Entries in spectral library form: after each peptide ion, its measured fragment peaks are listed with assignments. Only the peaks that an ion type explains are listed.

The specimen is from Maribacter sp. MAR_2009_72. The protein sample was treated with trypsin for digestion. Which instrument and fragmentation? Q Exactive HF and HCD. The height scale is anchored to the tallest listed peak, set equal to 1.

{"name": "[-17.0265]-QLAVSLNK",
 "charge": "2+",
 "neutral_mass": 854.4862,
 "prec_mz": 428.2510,
 "msms": [[72.08, 1.000, "imm V"], [84.04, 0.054, "a1"], [84.08, 0.169, "imm K-17"], [86.10, 0.680, "imm L/I"], [87.06, 0.072, "imm N"], [129.10, 0.282, "y1-18"], [130.09, 0.061, "y1-17"], [143.12, 0.287, "int AV-28"], [147.11, 0.146, "y1"], [157.13, 0.052, "int LA-28"], [171.11, 0.081, "int AV"], [173.13, 0.102, "int SL-28"], [185.13, 0.027, "int LA"], [187.11, 0.033, "int VS"], [197.13, 0.261, "a2"], [201.12, 0.084, "int SL"], [225.12, 0.074, "b2"], [244.13, 0.085, "y2-17"], [261.16, 0.334, "y2"], [268.17, 0.073, "a3"], [296.16, 0.133, "b3"], [315.17, 0.044, "int SLN"], [374.24, 0.083, "y3"], [444.25, 0.023, "y4-17"], [461.27, 0.897, "y4"], [560.34, 0.138, "y5"], [631.38, 0.053, "y6"]]}
ID confidence: 99%

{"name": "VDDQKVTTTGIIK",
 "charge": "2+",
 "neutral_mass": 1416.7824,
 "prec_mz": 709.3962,
 "msms": [[129.10, 1.000, "y1-18"], [130.09, 0.480, "y1-17"], [147.11, 0.754, "y1"], [201.12, 0.173, "int VT"], [215.10, 0.252, "b2"], [244.09, 0.210, "int DQ"], [260.20, 0.602, "y2"], [330.13, 0.278, "b3"], [458.19, 0.278, "b4"], [535.83, 0.241, "y10-18^2"], [536.33, 0.379, "y10-17^2"], [602.35, 0.339, "y11^2"], [632.40, 0.247, "y6"], [659.86, 0.346, "y12^2"], [685.35, 0.240, "b6"], [733.44, 0.648, "y7"], [814.50, 0.169, "y8-18"], [832.52, 0.918, "y8"], [960.61, 0.432, "y9"], [1045.51, 0.238, "b10"]]}
ID confidence: 99%

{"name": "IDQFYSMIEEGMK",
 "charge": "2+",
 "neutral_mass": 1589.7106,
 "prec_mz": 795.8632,
 "msms": [[120.08, 0.259, "imm F"], [129.10, 0.304, "y1-18"], [130.09, 0.125, "y1-17"], [136.08, 0.501, "imm Y"], [147.11, 0.190, "y1"], [201.12, 0.196, "a2"], [217.14, 0.103, "int MI-28"], [229.12, 0.337, "b2"], [244.09, 0.446, "int DQ"], [245.13, 0.077, "int MI"], [248.14, 0.160, "int QF-28"], [276.13, 0.099, "int QF"], [278.15, 0.056, "y2"], [283.14, 0.075, "int FY-28"], [311.14, 0.067, "int FY"], [316.11, 0.070, "int EEG"], [329.18, 0.077, "a3"], [335.18, 0.335, "y3"], [357.18, 0.677, "b3"], [391.16, 0.214, "int DQF"], [446.21, 0.097, "y4-18"], [464.22, 0.311, "y4"], [504.24, 0.137, "b4"], [575.25, 0.099, "y5-18"], [593.26, 0.391, "y5"], [672.80, 0.157, "y11-18^2"], [673.29, 0.105, "y11-17^2"], [706.34, 0.345, "y6"], [837.38, 0.332, "y7"], [924.42, 1.000, "y8"], [1087.48, 0.946, "y9"], [1234.55, 0.519, "y10"], [1362.62, 0.072, "y11"], [1477.64, 0.112, "y12"]]}
ID confidence: 99%

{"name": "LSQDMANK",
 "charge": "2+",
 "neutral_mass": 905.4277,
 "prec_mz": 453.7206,
 "msms": [[84.04, 0.037, "imm Q-17"], [84.08, 0.271, "imm K-17"], [86.10, 1.000, "imm L/I"], [101.07, 0.111, "imm Q"], [104.05, 0.053, "imm M"], [129.10, 0.903, "y1-18"], [130.09, 0.078, "y1-17"], [147.11, 0.142, "y1"], [173.13, 0.244, "a2"], [201.12, 0.127, "b2"], [244.13, 0.052, "y2-17"], [247.07, 0.044, "int DM"], [261.15, 0.088, "y2"], [331.12, 0.036, "int SQD"], [332.19, 0.096, "y3"], [344.66, 0.074, "y6-18^2"], [463.23, 0.105, "y4"], [578.26, 0.112, "y5"], [689.29, 0.087, "y6-17"], [706.32, 0.035, "y6"], [793.34, 0.064, "y7"]]}
ID confidence: 99%